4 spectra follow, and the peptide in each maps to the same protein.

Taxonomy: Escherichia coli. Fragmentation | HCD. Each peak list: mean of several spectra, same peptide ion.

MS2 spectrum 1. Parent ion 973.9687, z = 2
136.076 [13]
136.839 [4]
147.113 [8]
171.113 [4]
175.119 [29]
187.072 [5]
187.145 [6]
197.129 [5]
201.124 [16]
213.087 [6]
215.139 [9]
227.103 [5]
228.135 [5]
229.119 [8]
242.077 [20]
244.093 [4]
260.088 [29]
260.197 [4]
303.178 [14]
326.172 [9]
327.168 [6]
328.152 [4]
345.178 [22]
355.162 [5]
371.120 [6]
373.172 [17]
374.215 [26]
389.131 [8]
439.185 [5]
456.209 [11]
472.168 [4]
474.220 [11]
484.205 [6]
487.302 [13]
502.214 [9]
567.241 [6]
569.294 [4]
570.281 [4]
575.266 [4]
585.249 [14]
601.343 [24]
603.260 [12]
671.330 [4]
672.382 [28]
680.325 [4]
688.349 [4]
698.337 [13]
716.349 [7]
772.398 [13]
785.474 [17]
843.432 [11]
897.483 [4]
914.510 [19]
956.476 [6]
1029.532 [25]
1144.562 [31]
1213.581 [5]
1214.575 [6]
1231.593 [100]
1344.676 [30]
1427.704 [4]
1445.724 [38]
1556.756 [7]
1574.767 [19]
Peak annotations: y1 175.12, TL-28 internal 187.15, TL-18 internal 197.13, LS internal 201.12, TL internal 215.14, NL internal 228.14, DI internal 229.12, b3-18 242.08, b3 260.09, y2 303.18, a4 345.18, b4-18 355.16, b4 373.17, y3 374.22, a5 474.22, b5-18 484.21, y4 487.30, b5 502.21, a6 575.27, b6-18 585.25, y5 601.34, b6 603.26, y6 672.38, a7 688.35, b7-18 698.34, b7 716.35, y8-17 897.48, y8 914.51, y9 1029.53, y10 1144.56, y11-18 1213.58, y11-17 1214.58, y11 1231.59, y12 1344.68, y13-18 1427.70, y13 1445.72, y14 1574.77
Putative peptide: GSDIETLSDDELANLAQR - 99%

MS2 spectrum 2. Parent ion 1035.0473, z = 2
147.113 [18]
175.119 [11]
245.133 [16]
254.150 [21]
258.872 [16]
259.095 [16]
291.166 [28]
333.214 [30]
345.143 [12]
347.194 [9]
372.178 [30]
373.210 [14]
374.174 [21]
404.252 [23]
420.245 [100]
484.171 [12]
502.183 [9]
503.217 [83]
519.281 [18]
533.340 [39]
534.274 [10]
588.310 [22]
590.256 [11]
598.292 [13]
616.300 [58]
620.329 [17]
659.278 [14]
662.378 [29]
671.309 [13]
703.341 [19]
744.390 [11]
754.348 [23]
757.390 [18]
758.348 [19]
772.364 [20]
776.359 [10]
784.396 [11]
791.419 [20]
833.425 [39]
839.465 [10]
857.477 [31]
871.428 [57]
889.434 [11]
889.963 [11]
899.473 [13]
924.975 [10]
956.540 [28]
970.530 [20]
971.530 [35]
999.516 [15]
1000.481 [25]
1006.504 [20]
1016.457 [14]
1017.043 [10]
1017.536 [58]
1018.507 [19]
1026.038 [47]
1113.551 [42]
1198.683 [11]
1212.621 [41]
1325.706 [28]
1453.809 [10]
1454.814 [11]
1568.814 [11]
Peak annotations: y1 147.11, b3-18 254.15, y3 291.17, TQD internal 345.14, b4 373.21, y4 404.25, y5 519.28, b6-18 598.29, b6 616.30, y6 620.33, b7 744.39, y7 757.39, b15^2+ 833.43, b8-18 839.47, b8 857.48, y8 871.43, b16^2+ 889.96, y16^2+ 899.47, b17-17^2+ 924.98, b9 956.54, y9 1000.48, parent-18^2+ 1026.04, y10 1113.55, b11 1198.68, y11 1212.62, y12 1325.71, y13 1453.81, y13 iso1 1454.81, y14 1568.81
Putative peptide: GTLTQDKIVLENHTDISGK - 99%

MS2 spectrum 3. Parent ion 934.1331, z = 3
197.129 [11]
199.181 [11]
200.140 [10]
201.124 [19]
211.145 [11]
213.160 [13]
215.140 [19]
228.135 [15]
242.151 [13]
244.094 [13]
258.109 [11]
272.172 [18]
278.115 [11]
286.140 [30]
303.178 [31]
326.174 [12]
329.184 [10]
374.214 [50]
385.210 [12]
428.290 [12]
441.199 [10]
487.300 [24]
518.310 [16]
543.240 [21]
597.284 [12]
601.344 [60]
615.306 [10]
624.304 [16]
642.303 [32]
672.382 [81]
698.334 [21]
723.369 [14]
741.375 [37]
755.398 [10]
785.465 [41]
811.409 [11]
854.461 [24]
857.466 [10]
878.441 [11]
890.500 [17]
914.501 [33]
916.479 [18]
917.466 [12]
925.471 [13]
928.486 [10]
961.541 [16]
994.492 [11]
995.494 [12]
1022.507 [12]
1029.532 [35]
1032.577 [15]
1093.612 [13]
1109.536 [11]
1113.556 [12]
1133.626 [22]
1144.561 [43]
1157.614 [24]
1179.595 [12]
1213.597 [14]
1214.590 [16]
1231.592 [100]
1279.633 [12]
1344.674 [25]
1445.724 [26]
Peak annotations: TL-18 internal 197.13, NL-28 internal 200.14, LS internal 201.12, VI internal 213.16, TL internal 215.14, NL internal 228.14, DAG internal 244.09, AGE internal 258.11, b3 286.14, y2 303.18, y3 374.21, GEVV internal 385.21, y4 487.30, b6 543.24, y5 601.34, b7-18 624.30, b7 642.30, y6 672.38, y13^2+ 723.37, b8 741.38, y7 785.47, b9 854.46, y8 914.50, y9 1029.53, b12 1113.56, y10 1144.56, y11-18 1213.60, y11-18 iso1 1214.59, y11 1231.59, y12 1344.67, y13 1445.72
Putative peptide: GLDAGEVVIGSDIETLSDDELANLAQR - 99%

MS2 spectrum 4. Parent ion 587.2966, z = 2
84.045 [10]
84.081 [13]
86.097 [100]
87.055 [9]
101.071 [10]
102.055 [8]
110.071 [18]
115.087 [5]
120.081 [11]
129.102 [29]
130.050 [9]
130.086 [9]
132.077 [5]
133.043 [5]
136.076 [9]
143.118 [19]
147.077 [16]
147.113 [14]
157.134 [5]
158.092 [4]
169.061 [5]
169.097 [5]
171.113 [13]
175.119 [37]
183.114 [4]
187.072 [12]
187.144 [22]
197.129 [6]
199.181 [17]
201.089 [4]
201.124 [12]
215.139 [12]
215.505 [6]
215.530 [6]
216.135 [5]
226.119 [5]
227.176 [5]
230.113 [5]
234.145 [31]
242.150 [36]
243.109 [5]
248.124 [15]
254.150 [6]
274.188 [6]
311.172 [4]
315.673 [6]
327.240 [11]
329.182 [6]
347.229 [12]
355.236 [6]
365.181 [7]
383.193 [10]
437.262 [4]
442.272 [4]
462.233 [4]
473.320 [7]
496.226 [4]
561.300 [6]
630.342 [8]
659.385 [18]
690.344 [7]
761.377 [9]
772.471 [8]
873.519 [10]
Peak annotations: imm E-18 84.05, imm L/I 86.10, imm N 87.06, imm Q 101.07, imm E 102.06, a2 143.12, y1-17 158.09, b2 171.11, y1 175.12, y4 462.23, y5 561.30, y6 690.34, y7 761.38
Putative peptide: GLNQAEVESAR - 99%

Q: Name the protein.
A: Magnesium-transporting ATPase, P-type 1 (mgtA, P0ABB8).

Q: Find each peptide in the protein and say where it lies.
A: GLNQAEVESAR (63-73), GTLTQDKIVLENHTDISGK (376-394), GLDAGEVVIGSDIETLSDDELANLAQR (584-610), GSDIETLSDDELANLAQR (593-610).

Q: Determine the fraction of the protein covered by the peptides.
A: 57 out of 898 residues (6%).